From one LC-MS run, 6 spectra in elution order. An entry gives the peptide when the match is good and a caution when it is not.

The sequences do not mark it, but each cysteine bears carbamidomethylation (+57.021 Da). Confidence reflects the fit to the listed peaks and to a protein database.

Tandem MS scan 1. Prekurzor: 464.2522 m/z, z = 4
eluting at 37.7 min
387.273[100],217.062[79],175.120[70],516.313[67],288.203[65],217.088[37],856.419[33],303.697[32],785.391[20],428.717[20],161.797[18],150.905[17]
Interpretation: KYIQDHAPLSNAEVIR
Posterior probability: 0.90
Next best: none close
Modifications: none
Elemental formula: C82H132N24O25
Protein's organism: Streptococcus mutans
Peak annotations:
  387.273 y3+
  175.120 y1+
  516.313 y4+
  288.203 y2+
  856.419 b7+
  785.391 b6+
  428.717 b7++

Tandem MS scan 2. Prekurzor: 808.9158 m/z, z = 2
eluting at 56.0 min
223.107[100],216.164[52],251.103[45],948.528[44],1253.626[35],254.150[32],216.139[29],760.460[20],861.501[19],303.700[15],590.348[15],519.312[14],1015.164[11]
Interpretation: SYLGTM(+15.99)STGLATTGIK
Posterior probability: 0.90
Next best: none close
Modifications: oxidation on M6
Elemental formula: C69H117N17O25S
Protein's organism: Streptococcus mutans
Peak annotations:
  223.107 a2+
  251.103 b2+
  948.528 y10+
  1253.626 y13+
  760.460 y8+
  861.501 y9+
  590.348 y6+
  519.312 y5+

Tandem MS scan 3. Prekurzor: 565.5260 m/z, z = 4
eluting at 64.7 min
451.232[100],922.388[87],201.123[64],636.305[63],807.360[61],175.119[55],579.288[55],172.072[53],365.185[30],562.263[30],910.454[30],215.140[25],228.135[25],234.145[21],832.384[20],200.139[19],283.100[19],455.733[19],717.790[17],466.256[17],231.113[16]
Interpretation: DLKPSLFYHSAYNSGQFER
Posterior probability: 0.60
Next best: something else (confidence 0.40)
Peak annotations:
  451.232 y3+
  201.123 a2+
  636.305 y5+
  175.119 y1+
  579.288 y4+
  562.263 y4-NH3+
  832.384 b15-NH3++

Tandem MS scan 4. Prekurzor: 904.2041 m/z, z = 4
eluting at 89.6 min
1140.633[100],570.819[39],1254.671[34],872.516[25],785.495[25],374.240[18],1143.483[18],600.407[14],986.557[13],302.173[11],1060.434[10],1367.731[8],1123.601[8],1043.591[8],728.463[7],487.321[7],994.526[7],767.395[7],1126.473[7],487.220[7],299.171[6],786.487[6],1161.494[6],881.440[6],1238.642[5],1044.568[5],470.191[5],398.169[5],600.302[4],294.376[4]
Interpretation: TVTSQNENGETISTNAIQTDAAINPGNSGGALINIK
Posterior probability: 0.90
Next best: none close
Modifications: none
Elemental formula: C149H249N45O59
Protein's organism: Streptococcus mutans
Peak annotations:
  1140.633 y12+
  570.819 y12++
  1254.671 y13+
  872.516 y9+
  785.495 y8+
  374.240 y3+
  1143.483 b11-H2O+
  600.407 y5+
  986.557 y10+
  302.173 b3+
  1060.434 b10+
  1123.601 y12-NH3+
  1043.591 y11+
  728.463 y7+
  487.321 y4+
  299.171 NAI internal
  1161.494 b11+

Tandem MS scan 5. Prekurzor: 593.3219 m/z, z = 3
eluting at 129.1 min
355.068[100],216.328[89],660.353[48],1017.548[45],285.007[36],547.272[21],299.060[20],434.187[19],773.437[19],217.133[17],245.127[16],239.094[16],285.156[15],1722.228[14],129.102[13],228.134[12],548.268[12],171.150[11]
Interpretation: VVQGVFMPFLLIDGDK
Posterior probability: 0.90
Next best: none close
Modifications: none
Elemental formula: C84H132N18O22S
Peak annotations:
  660.353 y6+
  1017.548 y9+
  547.272 y5+
  434.187 y4+
  773.437 y7+
  285.156 VQG internal
  129.102 y1-H2O+
  171.150 a2+

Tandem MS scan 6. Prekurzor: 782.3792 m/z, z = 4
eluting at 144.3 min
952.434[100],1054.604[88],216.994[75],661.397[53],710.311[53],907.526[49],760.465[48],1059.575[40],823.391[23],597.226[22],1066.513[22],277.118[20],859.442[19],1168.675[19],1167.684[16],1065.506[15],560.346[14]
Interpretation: DHNTELLELFEAEDGDMIFFVTGSLKR
Posterior probability: 0.90
Next best: none close
Modifications: none
Elemental formula: C139H212N34O46S
Protein's organism: Streptococcus mutans
Peak annotations:
  952.434 b8+
  1054.604 y9+
  661.397 y6+
  710.311 b6+
  907.526 y8+
  760.465 y7+
  823.391 b7+
  597.226 b5+
  277.118 FE internal
  1167.684 y10+
  1065.506 b9+
  560.346 y5+

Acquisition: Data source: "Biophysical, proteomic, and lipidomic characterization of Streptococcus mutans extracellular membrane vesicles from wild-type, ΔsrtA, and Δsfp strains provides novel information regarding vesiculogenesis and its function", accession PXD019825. The sample under study is from Streptococcus mutans serotype C. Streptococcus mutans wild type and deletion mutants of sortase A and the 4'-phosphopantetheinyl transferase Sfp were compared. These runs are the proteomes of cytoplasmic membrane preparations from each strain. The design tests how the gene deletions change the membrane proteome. Experimental condition: material: cytoplasmic membrane; medium: Terleckyj defined medium; genotype: sfp deletion. Proteins were cut into peptides with trypsin. MS/MS acquired on Q Exactive HF.